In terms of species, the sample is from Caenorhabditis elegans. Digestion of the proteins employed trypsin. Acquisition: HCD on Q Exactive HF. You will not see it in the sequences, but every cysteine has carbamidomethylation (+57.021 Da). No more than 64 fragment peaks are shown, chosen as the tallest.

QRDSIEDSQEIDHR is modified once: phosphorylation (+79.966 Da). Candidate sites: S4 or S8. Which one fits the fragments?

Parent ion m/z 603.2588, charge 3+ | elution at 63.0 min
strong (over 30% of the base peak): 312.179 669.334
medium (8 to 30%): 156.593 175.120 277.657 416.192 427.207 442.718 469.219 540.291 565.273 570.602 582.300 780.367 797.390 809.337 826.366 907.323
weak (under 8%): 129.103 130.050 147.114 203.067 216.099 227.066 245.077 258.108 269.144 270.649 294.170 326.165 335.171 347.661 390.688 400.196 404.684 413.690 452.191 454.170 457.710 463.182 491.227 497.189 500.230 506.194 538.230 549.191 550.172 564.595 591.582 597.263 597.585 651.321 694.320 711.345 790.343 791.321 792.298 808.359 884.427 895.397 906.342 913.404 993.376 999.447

It is on S4, making the peptide QRDS(ph)IEDSQEIDHR. y7^2+ at 442.718, y7 at 884.427 and y8 at 999.447 will fit S4 but will not fit S8.

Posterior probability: 99%
Annotation: y2^2+ = 156.593, y1 = 175.120, int(DS) = 203.067, int(SQ) = 216.099, int(ED-18) = 227.066, int(ED) = 245.077, int(QE) = 258.108, y4^2+ = 270.649, y2-18 = 294.170, y2 = 312.179, y5-18^2+ = 326.165, y5^2+ = 335.171, y6-17^2+ = 390.688, b3 = 400.196, b7-98^2+ = 413.690, y3 = 427.207, y7^2+ = 442.718, b4-98 = 469.219, y8-18^2+ = 491.227, b8-18^2+ = 497.189, y8^2+ = 500.230, b8^2+ = 506.194, y4 = 540.291, b4-17 = 550.172, parent-98^3+ = 570.602, b5-98 = 582.300, parent-18^3+ = 597.263, parent-17^3+ = 597.585, y5-18 = 651.321, y5 = 669.334, b6-98 = 711.345, y6-17 = 780.367, b6-17 = 792.298, y6 = 797.390, b7-98 = 826.366, y7 = 884.427, b7-18 = 906.342, b7-17 = 907.323, b8-98 = 913.404, b8-18 = 993.376, y8 = 999.447